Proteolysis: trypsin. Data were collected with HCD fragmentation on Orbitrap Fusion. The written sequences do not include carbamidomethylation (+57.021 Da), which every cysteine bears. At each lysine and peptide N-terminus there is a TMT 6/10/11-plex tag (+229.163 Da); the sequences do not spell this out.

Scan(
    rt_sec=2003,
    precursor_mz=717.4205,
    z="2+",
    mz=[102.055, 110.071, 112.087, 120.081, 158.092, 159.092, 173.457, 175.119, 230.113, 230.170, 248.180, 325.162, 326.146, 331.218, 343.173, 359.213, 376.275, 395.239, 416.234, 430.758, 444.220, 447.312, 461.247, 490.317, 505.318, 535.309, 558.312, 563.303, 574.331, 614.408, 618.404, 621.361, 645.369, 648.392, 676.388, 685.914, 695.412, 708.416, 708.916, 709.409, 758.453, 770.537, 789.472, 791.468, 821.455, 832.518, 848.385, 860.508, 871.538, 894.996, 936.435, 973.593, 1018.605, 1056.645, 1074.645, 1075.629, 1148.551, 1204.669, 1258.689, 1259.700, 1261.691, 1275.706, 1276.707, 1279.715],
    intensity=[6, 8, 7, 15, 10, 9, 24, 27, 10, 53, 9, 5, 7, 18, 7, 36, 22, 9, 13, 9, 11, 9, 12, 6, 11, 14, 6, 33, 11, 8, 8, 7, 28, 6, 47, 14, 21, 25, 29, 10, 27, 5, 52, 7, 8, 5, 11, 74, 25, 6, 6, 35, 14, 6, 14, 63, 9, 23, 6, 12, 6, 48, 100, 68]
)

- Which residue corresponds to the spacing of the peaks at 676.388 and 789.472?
  The gap amounts to 113.084; the matching residue is leucine or isoleucine (L/I) at residue mass 113.084.

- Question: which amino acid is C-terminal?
  That is arginine (R).

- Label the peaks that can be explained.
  {"y1": 175.12, "y4": 461.25, "y5": 574.33, "y6": 645.37, "y7": 758.45, "y8": 871.54, "y9": 1018.61, "y10": 1075.63, "b1": 359.21, "b2": 416.23, "b3": 563.30, "b4": 676.39, "b5": 789.47, "b6": 860.51, "b7": 973.59, "b8": 1074.65, "y1-NH3": 158.09, "y3-NH3": 343.17, "y4-NH3": 444.22, "a1": 331.22, "a3": 535.31, "a4": 648.39, "a6": 832.52, "parent-H2O++": 708.42, "int TQ": 230.11, "immonium E": 102.06, "immonium R-NH3": 112.09, "immonium F": 120.08, "intact tag": 230.17, "parent-H2O++ isotope": 708.92}

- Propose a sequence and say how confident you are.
  EGFLLALTQGR (0.99)

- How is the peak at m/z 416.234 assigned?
  At m/z 416.234 the ion is b2, which denotes the first 2 residues (EG), charge 1+.

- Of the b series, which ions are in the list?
  b1, b2, b3, b4, b5, b6, b7 and b8.

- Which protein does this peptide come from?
  N-acetyl-D-glucosamine kinase (NAGK, Q9UJ70), residues 281 to 291.

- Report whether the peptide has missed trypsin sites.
  No missed cleavages.